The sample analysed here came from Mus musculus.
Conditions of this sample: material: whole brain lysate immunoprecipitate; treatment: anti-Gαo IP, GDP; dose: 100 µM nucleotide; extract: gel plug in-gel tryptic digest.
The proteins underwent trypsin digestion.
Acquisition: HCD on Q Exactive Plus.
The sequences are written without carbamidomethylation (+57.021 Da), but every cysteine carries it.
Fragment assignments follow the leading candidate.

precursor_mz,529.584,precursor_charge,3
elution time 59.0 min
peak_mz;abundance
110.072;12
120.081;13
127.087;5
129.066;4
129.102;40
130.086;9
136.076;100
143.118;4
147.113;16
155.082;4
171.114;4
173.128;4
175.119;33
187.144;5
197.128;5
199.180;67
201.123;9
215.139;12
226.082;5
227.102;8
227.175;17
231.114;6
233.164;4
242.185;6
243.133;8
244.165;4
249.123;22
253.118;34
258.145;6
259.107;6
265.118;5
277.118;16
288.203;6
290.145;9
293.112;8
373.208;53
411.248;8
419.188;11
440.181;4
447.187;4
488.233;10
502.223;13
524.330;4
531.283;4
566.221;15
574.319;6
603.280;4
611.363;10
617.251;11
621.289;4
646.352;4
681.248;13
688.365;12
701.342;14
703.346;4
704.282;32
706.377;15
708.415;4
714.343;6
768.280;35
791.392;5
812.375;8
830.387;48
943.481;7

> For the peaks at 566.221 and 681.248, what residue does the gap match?
Taking the difference yields 115.027, in agreement with aspartate (D), residue mass 115.027.

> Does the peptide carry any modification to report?
Yes. On the peptide: oxidation on M10.

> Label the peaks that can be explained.
175.119: y1 +R
290.145: y2 +D
419.188: y3 +E
566.221: y4 +M[Oxidation]
681.248: y5 +D
768.280: y6 +S
242.185: b2 +LK
706.377: b6
502.223: y4-CH4SO
617.251: y5-CH4SO
704.282: y6-CH4SO
688.365: b6-H2O
136.076: Y immonium

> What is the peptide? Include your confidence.
LKYEATISDM[Oxidation]EDR
Probability: 99%
Alternatives: none in contention
Probable co-eluting peptide: LIENVDPEK, charge 2, m/z 528.78; its peaks: y1 147.113, b2 227.175, y3 373.208, y4 488.233, y6 701.342, y7 830.387